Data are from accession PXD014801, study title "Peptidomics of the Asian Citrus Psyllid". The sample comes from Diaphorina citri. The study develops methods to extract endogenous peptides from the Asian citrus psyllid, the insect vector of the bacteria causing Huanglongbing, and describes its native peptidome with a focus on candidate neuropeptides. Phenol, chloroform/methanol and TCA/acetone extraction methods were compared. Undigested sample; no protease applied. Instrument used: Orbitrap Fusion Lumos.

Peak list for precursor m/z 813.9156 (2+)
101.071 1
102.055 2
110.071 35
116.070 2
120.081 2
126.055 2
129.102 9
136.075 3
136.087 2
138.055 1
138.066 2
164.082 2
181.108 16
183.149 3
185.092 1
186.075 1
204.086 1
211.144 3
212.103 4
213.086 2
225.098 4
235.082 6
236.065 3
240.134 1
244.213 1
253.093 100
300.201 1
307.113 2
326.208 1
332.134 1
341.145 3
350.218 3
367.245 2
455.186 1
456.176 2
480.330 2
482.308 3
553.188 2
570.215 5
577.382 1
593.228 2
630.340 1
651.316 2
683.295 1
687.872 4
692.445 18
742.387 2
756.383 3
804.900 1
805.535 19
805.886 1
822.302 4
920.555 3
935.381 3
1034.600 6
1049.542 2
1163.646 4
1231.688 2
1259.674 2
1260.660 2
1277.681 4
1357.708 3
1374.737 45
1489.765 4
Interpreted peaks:
ion	m/z
y1 +P	116.07
y3 +PI	326.21
y4 +R	482.31
y6 +PI	692.45
y7 +L	805.54
y8 +D	920.56
y9 +N	1034.60
y10 +E	1163.65
y11 +N	1277.68
y12 +P	1374.74
y12(2+)	687.87
y13 +D	1489.77
b2 +HD	253.09
b5 +PNE	593.23
b7 +ND	822.30
b8 +L	935.38
b11(2+) +PIR	651.32
b13(2+) +PI	756.38
y2-H2O	211.14
y11-H2O	1259.67
y11-NH3	1260.66
y11-H2O(2+)	630.34
y12-NH3	1357.71
b2-H2O	235.08
b3-H2O	332.13
a2	225.10
int. DP-CO	185.09
int. PN	212.10
int. DP	213.09
int. PNE	341.15
int. PIR	367.25
int. PNEN	455.19
int. LPIR	480.33
int. PNEND	570.22
int. PIRPI	577.38
int. PNENDL	683.30
imm(E)	102.06
imm(H)	110.07
Shortlist:
1) HDPNENDLPIRPIP - 99%
Mods: none; Calculated monoisotopic mass: 1625.8162 Da; Error: +0.3 ppm; Explained intensity: 81%; Source protein: Uncharacterized protein LOC103510411 isoform X1 (LOC103510411, A0A1S4ED84); Residues: 161-174; Measured neutral mass: 1625.817 Da; Stretches of unproven order: P9-I10, P12-I13